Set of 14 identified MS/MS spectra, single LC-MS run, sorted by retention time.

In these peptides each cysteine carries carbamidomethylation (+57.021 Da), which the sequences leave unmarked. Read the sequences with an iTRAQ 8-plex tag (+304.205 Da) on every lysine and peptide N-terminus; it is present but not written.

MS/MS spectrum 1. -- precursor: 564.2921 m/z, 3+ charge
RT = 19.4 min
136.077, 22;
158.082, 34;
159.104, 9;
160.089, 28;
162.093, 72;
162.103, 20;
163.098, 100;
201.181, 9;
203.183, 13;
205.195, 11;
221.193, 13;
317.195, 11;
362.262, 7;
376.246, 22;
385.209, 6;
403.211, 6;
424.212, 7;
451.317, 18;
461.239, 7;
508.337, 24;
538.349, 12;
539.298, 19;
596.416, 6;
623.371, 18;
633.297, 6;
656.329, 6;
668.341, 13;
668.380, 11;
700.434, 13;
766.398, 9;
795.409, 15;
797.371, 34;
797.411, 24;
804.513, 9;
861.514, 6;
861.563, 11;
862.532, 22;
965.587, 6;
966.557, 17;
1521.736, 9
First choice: AYEEVGDDGK - 99%
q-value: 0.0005
From protein: Myomesin 2 (MYOM2, A0ABI7VVK2)
Observed mass: 1689.854 Da
Annotation:
136.077 → Y immonium
376.246 → b1
451.317 → y1
508.337 → y2
623.371 → y3
795.409 → y5
797.411 → b4

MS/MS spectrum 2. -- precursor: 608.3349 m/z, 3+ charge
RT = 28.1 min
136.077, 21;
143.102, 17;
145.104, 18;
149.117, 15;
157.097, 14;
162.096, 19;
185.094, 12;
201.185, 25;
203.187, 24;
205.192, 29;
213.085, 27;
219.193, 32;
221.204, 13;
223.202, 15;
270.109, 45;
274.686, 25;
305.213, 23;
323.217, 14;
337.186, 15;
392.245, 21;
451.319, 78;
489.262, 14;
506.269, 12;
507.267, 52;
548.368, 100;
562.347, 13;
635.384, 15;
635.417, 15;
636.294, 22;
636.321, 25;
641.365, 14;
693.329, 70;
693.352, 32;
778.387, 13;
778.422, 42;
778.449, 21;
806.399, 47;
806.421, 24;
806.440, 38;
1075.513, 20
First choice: SDEGLPDGLSPK - 99%
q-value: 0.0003
From protein: Ring finger protein 214 (RNF214, A0ABI8ADV2)
Observed mass: 1821.983 Da
Annotation:
270.109 → int(PDG)
274.686 → y2++
305.213 → intact tag
392.245 → b1
451.319 → y1
489.262 → b2-H2O
507.267 → b2
548.368 → y2
636.321 → b3
693.329 → b4
778.422 → a5
806.421 → b5
1075.513 → b8

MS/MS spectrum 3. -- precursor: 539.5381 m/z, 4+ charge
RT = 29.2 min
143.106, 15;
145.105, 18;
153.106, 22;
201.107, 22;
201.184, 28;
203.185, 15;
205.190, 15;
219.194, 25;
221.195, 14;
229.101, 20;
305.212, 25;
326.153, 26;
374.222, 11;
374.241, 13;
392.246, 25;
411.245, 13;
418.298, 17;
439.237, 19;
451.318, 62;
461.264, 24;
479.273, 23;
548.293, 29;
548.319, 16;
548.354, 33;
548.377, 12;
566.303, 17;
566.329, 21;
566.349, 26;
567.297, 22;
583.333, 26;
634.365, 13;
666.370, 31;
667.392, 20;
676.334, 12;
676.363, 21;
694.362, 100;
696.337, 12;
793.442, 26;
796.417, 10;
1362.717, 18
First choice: SSSQVPPMLQETDK - 99%
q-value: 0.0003
From protein: Metadherin (MTDH, A0ABI7ZI33)
Observed mass: 2154.123 Da
Annotation:
201.107 → int(PM-CO)
229.101 → int(PM)
305.212 → intact tag
326.153 → int(PPM)
392.246 → b1
439.237 → int(PPML)
451.318 → y1
461.264 → b2-H2O
479.273 → b2
548.293 → b3-H2O
566.303 → b3
566.349 → y2
567.297 → int(PPMLQ)
666.370 → a4
667.392 → y3
676.363 → b4-H2O
694.362 → b4
696.337 → int(PPMLQE)
793.442 → b5
1362.717 → y9

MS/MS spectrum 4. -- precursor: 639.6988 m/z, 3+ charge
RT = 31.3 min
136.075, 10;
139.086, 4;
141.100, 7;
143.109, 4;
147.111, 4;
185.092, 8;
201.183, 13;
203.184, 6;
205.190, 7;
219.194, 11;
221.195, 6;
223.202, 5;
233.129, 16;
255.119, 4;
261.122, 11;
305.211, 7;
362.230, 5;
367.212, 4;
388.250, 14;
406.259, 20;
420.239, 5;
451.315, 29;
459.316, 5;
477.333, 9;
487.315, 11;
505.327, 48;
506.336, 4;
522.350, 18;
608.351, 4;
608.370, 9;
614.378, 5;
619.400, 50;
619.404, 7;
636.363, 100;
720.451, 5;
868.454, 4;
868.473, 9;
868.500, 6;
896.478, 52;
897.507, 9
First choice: TVMPYISTTPAK - 99%
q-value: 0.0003
From protein: Integrin beta-1 (ITGB1, P53713)
Observed mass: 1916.075 Da
Annotation:
136.075 → Y immonium
233.129 → int(PY-CO)
261.122 → int(PY)
305.211 → intact tag
406.259 → b1
451.315 → y1
477.333 → a2
487.315 → b2-H2O
505.327 → b2
522.350 → y2
608.370 → a3
619.404 → y3
636.363 → b3
720.451 → y4
896.478 → b5

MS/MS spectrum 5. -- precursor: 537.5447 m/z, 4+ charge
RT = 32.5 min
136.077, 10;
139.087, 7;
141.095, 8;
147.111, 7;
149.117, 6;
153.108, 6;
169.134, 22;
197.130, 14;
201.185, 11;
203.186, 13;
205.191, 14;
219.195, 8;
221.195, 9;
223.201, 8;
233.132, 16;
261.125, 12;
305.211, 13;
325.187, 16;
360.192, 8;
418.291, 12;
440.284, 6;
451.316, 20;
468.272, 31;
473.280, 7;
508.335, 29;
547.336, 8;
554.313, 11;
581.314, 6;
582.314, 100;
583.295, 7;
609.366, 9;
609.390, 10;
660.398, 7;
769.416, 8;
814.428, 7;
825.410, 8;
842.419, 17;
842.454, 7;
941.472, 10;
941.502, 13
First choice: YNPYVLPVQCTGK - 99%
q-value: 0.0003
From protein: Sodium/potassium-transporting ATPase subunit beta (ATP1B1, A0ABI7W9M3)
Observed mass: 2146.150 Da
Annotation:
136.077 → Y immonium
305.211 → intact tag
325.187 → int(PVQ)
360.192 → int(PYV)
440.284 → a1
451.316 → y1
468.272 → b1
508.335 → y2
554.313 → a2
582.314 → b2
609.390 → y3
769.416 → y4
825.410 → b4-NH3
842.419 → b4
941.502 → b5

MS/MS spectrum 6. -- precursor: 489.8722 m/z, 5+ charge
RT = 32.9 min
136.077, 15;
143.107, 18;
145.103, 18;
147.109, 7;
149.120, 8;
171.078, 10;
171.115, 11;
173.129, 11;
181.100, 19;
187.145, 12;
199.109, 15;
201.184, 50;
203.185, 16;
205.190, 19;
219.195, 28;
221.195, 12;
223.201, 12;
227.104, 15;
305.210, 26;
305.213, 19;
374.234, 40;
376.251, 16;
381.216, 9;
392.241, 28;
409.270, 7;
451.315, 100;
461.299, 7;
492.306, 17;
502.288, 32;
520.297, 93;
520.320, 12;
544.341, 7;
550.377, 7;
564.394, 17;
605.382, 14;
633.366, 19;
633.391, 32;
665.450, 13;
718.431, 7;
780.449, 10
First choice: SQIFSTASDNQPTVTIK - 90%
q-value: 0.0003
From protein: 78 kDa glucose-regulated protein (HSPA5, A0ABI7ZXH2)
Observed mass: 2444.325 Da
Annotation:
305.210 → intact tag
392.241 → b1
451.315 → y1
492.306 → a2
502.288 → b2-H2O
520.297 → b2
564.394 → y2
605.382 → a3
633.391 → b3
665.450 → y3
780.449 → b4

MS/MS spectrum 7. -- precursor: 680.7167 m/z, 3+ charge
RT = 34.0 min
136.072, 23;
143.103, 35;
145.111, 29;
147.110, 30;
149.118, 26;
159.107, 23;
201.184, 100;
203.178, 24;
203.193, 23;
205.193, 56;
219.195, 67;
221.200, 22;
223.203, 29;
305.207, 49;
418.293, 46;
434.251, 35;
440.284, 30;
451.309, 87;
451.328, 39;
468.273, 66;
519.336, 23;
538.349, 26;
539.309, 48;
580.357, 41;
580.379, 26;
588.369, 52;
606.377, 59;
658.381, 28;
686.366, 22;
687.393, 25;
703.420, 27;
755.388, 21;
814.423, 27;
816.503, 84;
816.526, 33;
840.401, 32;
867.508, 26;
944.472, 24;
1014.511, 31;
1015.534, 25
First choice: ITSPLMEPSSIEK - 99%
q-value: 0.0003
From protein: Proteasome subunit alpha type (PSMA5, A0ABI7ZSV0)
Observed mass: 2039.128 Da
Annotation:
305.207 → intact tag
418.293 → b1
434.251 → y5++
451.309 → y1
519.336 → b2
580.357 → y2
588.369 → b3-H2O
606.377 → b3
703.420 → b4
816.503 → b5
867.508 → y5

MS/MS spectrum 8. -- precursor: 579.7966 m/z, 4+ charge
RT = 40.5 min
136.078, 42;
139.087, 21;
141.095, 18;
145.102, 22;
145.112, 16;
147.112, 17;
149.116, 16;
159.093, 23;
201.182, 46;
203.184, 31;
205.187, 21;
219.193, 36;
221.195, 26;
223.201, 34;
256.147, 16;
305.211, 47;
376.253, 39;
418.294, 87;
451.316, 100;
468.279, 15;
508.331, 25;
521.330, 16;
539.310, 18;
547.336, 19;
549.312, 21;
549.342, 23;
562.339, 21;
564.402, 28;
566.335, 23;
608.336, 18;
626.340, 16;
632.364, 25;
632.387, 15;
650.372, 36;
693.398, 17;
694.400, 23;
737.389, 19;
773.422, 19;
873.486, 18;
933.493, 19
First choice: LMTPWEESNVMQDK - 90%
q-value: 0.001
From protein: Palmdelphin (PALMD, A0ABI7YQL4)
Observed mass: 2315.157 Da
Annotation:
159.093 → W immonium
305.211 → intact tag
418.294 → b1
451.316 → y1
549.312 → y2-NH3
549.342 → b2
566.335 → y2
632.364 → b3-H2O
650.372 → b3
694.400 → y3

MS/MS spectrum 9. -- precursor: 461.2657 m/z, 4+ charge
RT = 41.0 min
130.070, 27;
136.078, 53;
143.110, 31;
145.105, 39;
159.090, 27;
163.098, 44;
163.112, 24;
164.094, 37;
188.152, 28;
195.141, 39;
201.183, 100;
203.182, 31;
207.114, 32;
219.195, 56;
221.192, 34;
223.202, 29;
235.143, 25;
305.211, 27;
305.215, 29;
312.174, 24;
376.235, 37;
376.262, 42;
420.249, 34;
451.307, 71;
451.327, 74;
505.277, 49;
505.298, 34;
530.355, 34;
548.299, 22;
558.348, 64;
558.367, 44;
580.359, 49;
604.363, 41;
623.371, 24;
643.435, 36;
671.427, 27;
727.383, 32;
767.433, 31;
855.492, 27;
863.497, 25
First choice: AEVYVIPWEK - 99%
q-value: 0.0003
From protein: Cystatin kininogen-type domain-containing protein (KNG1, A0ABI7ZEX4)
Observed mass: 1841.034 Da
Annotation:
136.078 → Y immonium
159.090 → W immonium
305.215 → intact tag
451.327 → y1
505.298 → b2
580.359 → y2
604.363 → b3
767.433 → b4
863.497 → y4

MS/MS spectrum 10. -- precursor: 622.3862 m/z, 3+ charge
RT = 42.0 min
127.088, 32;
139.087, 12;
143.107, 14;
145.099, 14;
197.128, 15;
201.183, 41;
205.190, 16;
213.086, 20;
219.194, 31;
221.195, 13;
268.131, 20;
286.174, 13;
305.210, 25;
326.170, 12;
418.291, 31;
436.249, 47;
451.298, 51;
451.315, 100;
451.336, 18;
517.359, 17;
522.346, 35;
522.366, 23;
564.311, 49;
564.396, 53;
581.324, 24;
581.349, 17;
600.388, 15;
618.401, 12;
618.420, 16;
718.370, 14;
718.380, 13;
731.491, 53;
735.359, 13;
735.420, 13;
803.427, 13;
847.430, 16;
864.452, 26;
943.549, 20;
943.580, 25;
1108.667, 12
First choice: LVTLPDITSVAK - 99%
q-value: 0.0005
From protein: L-serine deaminase (SDSL, A0ABI7XTK5)
Observed mass: 1864.137 Da
Annotation:
305.210 → intact tag
326.170 → int(LPD)
418.291 → b1
451.315 → y1
517.359 → b2
522.346 → y2
600.388 → b3-H2O
618.420 → b3
731.491 → b4
943.580 → b6

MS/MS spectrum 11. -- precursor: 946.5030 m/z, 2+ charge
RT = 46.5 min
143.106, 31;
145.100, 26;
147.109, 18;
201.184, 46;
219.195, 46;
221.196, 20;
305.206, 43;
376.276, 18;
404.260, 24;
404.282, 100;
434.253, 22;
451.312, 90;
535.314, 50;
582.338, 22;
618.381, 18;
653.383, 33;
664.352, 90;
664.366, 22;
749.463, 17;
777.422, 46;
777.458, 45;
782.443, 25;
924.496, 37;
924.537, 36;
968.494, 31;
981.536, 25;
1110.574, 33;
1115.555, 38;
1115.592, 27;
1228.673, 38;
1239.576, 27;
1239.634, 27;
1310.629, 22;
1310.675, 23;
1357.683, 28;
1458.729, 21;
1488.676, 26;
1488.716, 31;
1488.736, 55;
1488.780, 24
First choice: VMEIFGEEAMK - 99%
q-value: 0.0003
From protein: GTPase, IMAP family member 5 (GIMAP5, A0ABI8AB90)
Observed mass: 1890.991 Da
Annotation:
404.282 → b1
451.312 → y1
535.314 → b2
653.383 → y3
664.366 → b3
777.458 → b4
782.443 → y4
968.494 → y6
981.536 → b6
1110.574 → b7
1115.555 → y7
1228.673 → y8
1239.634 → b8
1310.675 → b9
1357.683 → y9
1488.736 → y10

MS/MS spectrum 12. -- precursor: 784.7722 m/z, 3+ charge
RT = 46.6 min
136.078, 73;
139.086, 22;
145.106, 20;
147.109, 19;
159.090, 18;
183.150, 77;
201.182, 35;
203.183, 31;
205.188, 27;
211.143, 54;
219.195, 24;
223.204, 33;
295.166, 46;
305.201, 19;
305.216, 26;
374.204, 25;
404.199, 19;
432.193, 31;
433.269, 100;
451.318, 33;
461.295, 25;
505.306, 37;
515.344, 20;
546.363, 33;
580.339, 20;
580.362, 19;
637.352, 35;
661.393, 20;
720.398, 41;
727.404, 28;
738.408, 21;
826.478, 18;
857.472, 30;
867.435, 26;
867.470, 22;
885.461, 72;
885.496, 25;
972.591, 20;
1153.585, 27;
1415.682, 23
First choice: QFGTFPGNYVKPLYL - 99%
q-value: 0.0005
From protein: Sorbin and SH3 domain containing 1 (SORBS1, A0ABI7WUS8)
Observed mass: 2351.295 Da
Annotation:
136.078 → Y immonium
295.166 → y2
374.204 → int(PLY)
433.269 → b1
505.306 → y4
580.339 → b2
637.352 → b3
720.398 → b4-H2O
738.408 → b4
867.470 → b5-H2O
885.461 → b5
1153.585 → b8

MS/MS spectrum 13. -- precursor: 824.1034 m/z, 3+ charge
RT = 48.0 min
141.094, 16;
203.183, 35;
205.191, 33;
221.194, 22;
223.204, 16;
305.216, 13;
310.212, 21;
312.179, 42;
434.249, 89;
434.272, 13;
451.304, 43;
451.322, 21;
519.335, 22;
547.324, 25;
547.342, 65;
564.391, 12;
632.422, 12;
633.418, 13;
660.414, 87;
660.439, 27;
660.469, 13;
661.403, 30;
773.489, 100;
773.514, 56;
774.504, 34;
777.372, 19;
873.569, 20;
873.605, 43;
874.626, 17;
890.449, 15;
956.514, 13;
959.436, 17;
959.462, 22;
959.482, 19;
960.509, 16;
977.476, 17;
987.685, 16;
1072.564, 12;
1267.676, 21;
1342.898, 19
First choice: NNEDISIIPPLFTVSVDHR - 90%
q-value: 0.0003
From protein: Translocon-associated protein subunit delta (SSR4, A0ABI7VS97)
Observed mass: 2469.288 Da
Annotation:
312.179 → y2
777.372 → b4
890.449 → b5
959.482 → b6-H2O
960.509 → y8
977.476 → b6
1072.564 → b7-H2O
1267.676 → y11

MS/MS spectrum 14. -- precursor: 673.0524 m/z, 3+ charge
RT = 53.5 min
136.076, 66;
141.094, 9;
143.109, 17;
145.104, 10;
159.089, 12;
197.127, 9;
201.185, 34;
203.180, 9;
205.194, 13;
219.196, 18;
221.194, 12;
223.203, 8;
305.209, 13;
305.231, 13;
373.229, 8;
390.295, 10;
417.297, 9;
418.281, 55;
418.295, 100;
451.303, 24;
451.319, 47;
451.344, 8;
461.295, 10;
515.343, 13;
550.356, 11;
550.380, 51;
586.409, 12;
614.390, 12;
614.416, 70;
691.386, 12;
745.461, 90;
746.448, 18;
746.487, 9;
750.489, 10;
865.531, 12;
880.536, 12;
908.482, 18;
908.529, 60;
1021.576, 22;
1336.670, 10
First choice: LPVMYLMDSIVK - 99%
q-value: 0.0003
From protein: CID domain-containing protein (PCF11, A0ABI7ZGE4)
Observed mass: 2016.135 Da
Annotation:
136.076 → Y immonium
197.127 → int(PV)
390.295 → a1
418.295 → b1
451.319 → y1
515.343 → b2
550.380 → y2
614.416 → b3
745.461 → b4
750.489 → y4
865.531 → y5
908.529 → b5
1336.670 → b9-H2O

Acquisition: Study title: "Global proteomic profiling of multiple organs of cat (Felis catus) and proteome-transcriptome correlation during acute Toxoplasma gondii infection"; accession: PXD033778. The sample comes from Felis catus. Experimental condition: time: 7 days post-infection. The peptides result from digestion with trypsin. The instrument used was TripleTOF 5600.